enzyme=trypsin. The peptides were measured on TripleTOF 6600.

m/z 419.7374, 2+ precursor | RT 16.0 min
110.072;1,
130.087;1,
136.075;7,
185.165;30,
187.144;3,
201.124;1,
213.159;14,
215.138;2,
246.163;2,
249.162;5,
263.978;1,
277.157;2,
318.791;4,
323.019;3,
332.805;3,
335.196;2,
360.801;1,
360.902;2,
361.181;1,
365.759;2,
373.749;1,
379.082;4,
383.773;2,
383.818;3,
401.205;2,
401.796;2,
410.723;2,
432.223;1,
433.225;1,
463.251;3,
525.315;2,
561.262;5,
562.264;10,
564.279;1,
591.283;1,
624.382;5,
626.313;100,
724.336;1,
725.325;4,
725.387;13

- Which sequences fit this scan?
  1. LVYQSTK (confidence 90%)

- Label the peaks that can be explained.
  [(130.087, "y1-NH3+"), (136.075, "Imm-Y"), (185.165, "a2+"), (213.159, "b2+"), (335.196, "y3+"), (463.251, "y4+"), (626.313, "y5+"), (725.387, "y6+")]

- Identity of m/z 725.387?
  The identity of the m/z 725.387 peak is y6+: the last 6 residues (VYQSTK), charge 1+.

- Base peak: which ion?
  Identity of m/z 626.313: y5+ - the last 5 residues (YQSTK), charge 1+.

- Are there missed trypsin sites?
  No.

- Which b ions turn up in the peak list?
  b2.